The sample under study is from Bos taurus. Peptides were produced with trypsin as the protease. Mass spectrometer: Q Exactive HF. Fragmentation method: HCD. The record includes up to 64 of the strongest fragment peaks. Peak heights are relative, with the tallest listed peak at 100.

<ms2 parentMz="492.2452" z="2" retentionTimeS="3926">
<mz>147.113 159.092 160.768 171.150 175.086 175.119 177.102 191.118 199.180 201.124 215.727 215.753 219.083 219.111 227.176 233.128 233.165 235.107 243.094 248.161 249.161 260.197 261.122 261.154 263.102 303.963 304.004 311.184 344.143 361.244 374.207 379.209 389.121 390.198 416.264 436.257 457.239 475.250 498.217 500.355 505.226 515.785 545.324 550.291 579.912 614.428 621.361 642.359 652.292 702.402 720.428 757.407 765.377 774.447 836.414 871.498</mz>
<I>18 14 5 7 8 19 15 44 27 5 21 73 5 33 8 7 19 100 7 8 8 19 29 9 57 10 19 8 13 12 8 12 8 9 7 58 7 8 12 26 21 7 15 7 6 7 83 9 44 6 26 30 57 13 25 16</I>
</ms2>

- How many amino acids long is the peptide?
  It contains 8 residues.

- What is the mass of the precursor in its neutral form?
  982.476 Da. Working: subtract the proton mass 1.00728 from the m/z, then multiply by 2.

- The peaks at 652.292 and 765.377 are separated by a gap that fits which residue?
  The peaks are 113.085 apart, matching leucine or isoleucine (L/I) with residue mass 113.084.

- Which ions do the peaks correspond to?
  765.377: y6+, 652.292: y5+, 191.118: a2+, 219.111: b2+, 836.414: y7+, 505.226: y4+, 147.113: y1+, 390.198: y3+

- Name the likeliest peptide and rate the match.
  {"FALFDQDK": 0.99}